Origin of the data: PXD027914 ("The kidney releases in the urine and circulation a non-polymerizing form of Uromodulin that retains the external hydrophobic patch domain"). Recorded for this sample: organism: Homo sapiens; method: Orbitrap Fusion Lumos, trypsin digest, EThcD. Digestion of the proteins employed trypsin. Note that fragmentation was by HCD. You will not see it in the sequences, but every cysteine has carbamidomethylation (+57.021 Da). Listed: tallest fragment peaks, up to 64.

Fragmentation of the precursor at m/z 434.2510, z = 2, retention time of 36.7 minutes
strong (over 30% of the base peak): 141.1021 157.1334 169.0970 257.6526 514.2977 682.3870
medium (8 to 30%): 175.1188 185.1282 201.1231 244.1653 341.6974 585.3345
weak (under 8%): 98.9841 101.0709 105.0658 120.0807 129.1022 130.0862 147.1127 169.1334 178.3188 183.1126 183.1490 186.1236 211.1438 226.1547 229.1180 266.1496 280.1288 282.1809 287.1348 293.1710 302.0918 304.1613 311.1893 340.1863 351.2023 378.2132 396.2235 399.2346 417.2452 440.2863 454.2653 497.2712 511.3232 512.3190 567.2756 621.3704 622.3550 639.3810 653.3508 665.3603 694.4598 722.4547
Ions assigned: 147.1127: y1 +K; 244.1653: y2 +P; 440.2863: y4 +PV; 511.3232: y5 +A; 639.3810: y6 +Q; 229.1180: b2 +DI; 129.1022: y1-H2O; 130.0862: y1-NH3; 226.1547: y2-H2O; 622.3550: y6-NH3; 201.1231: a2; 101.0709: Imm-Q
Proposed sequence: DIQAPVPK
Posterior probability: 90%
Mods: none
Calculated mass: 866.4862 Da
Cleavages seen: 5 of 7
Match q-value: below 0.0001
Precursor neutral mass: 866.487 Da